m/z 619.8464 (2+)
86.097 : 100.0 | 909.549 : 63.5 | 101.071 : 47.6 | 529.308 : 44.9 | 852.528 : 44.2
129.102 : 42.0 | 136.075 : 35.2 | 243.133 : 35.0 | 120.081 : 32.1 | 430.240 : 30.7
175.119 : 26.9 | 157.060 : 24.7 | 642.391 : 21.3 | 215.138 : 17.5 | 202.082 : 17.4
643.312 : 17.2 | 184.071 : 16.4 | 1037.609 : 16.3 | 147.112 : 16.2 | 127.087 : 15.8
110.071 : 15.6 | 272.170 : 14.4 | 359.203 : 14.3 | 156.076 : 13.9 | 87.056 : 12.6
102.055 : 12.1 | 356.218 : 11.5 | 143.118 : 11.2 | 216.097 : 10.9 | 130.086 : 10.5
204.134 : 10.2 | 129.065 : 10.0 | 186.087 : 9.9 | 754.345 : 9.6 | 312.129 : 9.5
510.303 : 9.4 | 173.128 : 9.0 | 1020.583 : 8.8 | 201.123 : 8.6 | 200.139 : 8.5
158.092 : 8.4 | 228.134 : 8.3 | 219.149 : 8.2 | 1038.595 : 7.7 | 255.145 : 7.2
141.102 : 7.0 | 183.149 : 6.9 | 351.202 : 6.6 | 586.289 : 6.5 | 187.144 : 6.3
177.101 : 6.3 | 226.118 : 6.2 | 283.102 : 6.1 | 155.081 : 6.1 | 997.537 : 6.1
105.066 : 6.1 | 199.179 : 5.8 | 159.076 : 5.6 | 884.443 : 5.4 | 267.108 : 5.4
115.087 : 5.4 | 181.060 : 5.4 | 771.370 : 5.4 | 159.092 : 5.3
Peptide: [Carbamidomethyl]-GSQGPLLVASPR
Estimated probability: 70%
Competing matches: nothing close
Measured neutral mass: 1237.678 Da
Peak identities: 86.097 imm(L/I); 909.549 y9+; 101.071 imm(Q); 529.308 y5+; 852.528 y8+; 430.240 y4+; 175.119 y1+; 642.391 y6+; 202.082 b2+; 184.071 b2-H2O+; 1037.609 y10+; 127.087 internal GP-CO; 272.170 y2+; 359.203 y3+; 87.056 a1+; 216.097 internal SQ; 186.087 internal QG; 312.129 b3-H2O+; 510.303 y10-H2O++; 1020.583 y10-NH3+; 158.092 y1-NH3+; 255.145 y2-NH3+; 155.081 internal GP; 159.076 internal AS

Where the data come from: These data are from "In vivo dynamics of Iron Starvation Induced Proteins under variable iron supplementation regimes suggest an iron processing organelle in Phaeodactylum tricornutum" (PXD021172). Biological source: Phaeodactylum tricornutum. The sample: material: cells. Proteins were digested with trypsin. Acquisition was done on Q Exactive Plus.